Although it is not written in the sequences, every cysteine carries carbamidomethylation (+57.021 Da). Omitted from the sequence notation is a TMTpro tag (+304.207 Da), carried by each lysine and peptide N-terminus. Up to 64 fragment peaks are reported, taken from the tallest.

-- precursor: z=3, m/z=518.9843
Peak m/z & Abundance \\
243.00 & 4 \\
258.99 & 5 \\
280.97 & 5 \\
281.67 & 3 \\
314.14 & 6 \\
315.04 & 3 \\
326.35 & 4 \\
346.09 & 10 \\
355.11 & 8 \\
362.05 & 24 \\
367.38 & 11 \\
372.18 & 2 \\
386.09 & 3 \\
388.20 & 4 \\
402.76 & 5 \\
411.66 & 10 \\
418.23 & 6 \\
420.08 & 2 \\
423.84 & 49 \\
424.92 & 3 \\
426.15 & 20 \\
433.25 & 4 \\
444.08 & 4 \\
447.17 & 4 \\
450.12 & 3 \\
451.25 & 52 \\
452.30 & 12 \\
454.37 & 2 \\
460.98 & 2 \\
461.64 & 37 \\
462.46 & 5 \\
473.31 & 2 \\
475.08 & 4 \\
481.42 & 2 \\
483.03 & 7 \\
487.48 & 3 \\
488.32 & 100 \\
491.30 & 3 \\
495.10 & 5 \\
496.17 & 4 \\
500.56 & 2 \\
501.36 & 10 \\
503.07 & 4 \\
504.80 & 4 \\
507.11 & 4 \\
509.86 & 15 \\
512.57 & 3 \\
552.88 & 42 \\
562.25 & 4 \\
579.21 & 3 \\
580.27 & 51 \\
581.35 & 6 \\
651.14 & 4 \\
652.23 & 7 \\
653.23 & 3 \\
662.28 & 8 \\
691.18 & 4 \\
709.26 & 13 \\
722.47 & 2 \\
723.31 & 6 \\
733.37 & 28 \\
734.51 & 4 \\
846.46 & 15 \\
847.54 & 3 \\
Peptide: FPLALEEK
Match confidence: 0.99
Next best: none
Molecular formula: C61[13C]14H121N11[15N]4O19
Mass error: -0.2 ppm
Explained intensity: 60%
Bond coverage: 5 of 7
From protein: Titin (TTN, Q8WZ42)
Species: Homo sapiens
Residues whose order the peaks leave open: F1-L3
Peak identities:
- 451.25: y1
- 580.27: y2
- 709.26: y3
- 355.11: y3^2
- 411.66: y4^2
- 447.17: y5^2
- 662.28: b3
- 733.37: b4
- 367.38: b4^2
- 846.46: b5
- 423.84: b5^2
- 488.32: b6^2
- 552.88: b7^2
- 433.25: y1-H2O
- 562.25: y2-H2O
- 581.35: y2 iso1
- 734.51: b4 iso1
- 847.54: b5 iso1

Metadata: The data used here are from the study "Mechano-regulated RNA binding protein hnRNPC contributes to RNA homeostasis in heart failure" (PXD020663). Organism of origin: Homo sapiens. FASP tryptic digestion, TMTpro 16-plex or TMT 10-plex labelling, basic reversed-phase prefractionation into 10 concatenated fractions, nanoLC on C18 Orbitrap Fusion Lumos, data-dependent SPS-MS3 reporter quantitation. Digestion: trypsin. The fragmentation method was CID, and the measurements were made on Orbitrap Fusion Lumos. Low-resolution MS/MS; allow 0.5 m/z on fragment masses.